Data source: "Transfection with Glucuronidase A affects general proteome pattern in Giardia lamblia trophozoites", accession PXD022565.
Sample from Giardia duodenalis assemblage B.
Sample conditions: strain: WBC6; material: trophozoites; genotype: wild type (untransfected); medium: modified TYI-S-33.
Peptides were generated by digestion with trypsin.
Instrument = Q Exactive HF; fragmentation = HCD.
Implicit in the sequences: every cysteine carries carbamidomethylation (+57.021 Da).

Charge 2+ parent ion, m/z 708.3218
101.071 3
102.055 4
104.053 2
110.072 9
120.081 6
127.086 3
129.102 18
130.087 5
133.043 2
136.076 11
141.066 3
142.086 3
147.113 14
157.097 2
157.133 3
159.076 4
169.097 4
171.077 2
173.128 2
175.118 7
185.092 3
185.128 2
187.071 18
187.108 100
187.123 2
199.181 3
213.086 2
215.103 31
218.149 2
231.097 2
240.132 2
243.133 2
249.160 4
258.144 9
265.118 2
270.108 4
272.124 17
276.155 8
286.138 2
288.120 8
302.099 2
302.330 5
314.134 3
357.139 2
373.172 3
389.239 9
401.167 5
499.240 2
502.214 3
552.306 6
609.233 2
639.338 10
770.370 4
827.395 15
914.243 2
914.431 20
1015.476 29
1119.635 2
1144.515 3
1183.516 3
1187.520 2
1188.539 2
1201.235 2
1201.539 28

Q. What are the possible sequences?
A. DVGETSGMSYIEK (confidence 0.99)

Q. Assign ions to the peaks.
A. 102.06 [imm(E)], 104.05 [imm(M)], 129.10 [y1-H2O], 130.09 [y1-NH3], 136.08 [imm(Y)], 147.11 [y1], 157.10 [internal-VG], 159.08 [internal-GE-CO], 187.07 [internal-GE], 187.11 [a2], 213.09 [internal-ET-H2O], 215.10 [b2], 231.10 [internal-ET], 243.13 [internal-IE], 258.14 [y2-H2O], 270.11 [internal-GET-H2O], 272.12 [b3], 276.16 [y2], 286.14 [internal-VGE], 288.12 [internal-GET], 373.17 [a4], 389.24 [y3], 401.17 [b4], 499.24 [y9-H2O^2+], 502.21 [b5], 552.31 [y4], 639.34 [y5], 770.37 [y6], 827.40 [y7], 914.43 [y8], 1015.48 [y9], 1144.52 [y10], 1201.54 [y11]

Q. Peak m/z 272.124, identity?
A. The peak at m/z 272.124 is b3: the first 3 residues (DVG), charge 1+.

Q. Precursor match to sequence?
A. Theory gives m/z 708.3216; the error is then +0.3 ppm.